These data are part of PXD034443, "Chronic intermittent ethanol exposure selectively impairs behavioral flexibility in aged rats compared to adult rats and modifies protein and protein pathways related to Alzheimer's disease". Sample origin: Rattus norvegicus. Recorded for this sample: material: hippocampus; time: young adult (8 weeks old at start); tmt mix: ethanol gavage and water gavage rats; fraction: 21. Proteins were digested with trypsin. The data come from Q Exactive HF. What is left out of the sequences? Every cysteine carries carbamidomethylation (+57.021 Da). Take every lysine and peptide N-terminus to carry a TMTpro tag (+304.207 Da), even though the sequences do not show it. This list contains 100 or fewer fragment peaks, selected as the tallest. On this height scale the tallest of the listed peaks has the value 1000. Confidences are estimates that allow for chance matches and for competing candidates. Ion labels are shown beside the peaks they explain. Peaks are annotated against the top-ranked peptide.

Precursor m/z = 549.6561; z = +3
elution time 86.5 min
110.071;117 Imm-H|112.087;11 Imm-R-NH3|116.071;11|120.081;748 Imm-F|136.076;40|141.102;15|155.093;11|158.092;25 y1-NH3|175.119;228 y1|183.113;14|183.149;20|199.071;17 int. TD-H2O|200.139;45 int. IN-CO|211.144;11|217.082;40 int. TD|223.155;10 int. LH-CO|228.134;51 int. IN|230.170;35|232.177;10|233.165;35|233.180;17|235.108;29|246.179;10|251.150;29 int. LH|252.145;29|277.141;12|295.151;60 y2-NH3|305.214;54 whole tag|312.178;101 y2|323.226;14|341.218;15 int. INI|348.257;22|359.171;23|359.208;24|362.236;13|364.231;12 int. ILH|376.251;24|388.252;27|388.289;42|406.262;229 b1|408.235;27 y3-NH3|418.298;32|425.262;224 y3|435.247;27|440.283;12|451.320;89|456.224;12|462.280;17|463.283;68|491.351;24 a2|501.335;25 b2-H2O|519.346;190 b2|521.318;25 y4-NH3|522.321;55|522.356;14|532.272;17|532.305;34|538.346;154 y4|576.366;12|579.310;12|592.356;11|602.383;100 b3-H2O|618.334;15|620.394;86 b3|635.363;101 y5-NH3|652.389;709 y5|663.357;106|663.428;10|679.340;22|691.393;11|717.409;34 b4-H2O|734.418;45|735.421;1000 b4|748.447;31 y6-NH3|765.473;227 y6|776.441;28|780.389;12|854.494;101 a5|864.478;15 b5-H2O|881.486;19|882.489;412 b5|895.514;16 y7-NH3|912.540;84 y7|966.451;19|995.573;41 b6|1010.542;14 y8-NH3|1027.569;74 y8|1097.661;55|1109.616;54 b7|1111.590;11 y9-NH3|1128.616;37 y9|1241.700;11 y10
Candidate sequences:
1) TITDFINILHR [0.99]
Chemical formula: C69[13C]7H124N18[15N]2O20
Calculated mass: 1645.9476 Da
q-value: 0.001
Neutral mass: 1645.946 Da
Termini: one end was not made by the enzyme